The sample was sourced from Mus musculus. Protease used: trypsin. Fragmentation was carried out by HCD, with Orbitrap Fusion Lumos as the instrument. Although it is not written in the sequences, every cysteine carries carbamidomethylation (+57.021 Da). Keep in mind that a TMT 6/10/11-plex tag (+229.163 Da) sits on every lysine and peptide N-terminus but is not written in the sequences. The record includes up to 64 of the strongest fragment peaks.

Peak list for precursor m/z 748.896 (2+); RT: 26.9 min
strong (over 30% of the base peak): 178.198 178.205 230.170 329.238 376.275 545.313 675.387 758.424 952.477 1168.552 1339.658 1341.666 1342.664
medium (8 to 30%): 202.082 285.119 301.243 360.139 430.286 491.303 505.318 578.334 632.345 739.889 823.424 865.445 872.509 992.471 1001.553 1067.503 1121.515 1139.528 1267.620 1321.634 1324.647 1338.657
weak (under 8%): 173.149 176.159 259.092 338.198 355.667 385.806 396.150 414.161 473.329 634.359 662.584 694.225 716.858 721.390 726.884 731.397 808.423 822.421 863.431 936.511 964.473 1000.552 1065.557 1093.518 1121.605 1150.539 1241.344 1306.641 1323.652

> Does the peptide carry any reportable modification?
None to report.

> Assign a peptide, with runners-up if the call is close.
VTDSGSSEEK
Probability: 99%

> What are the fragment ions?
{"376.275": "y1", "505.318": "y2", "634.359": "y3", "721.390": "y4", "808.423": "y5", "865.445": "y6", "952.477": "y7", "1067.503": "y8", "1168.552": "y9", "329.238": "b1", "430.286": "b2", "545.313": "b3", "632.345": "b4", "863.431": "b7", "992.471": "b8", "1121.515": "b9", "1150.539": "y9-18", "301.243": "a1", "964.473": "a8", "1093.518": "a9", "739.889": "parent-18^2+", "230.170": "intact tag"}

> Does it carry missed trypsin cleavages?
The peptide contains none.

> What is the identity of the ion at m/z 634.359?
m/z 634.359 is identified as y3, representing the last 3 residues (EEK), charge 1+.

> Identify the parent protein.
Osteopontin (Spp1, P10923), residues 21 to 30.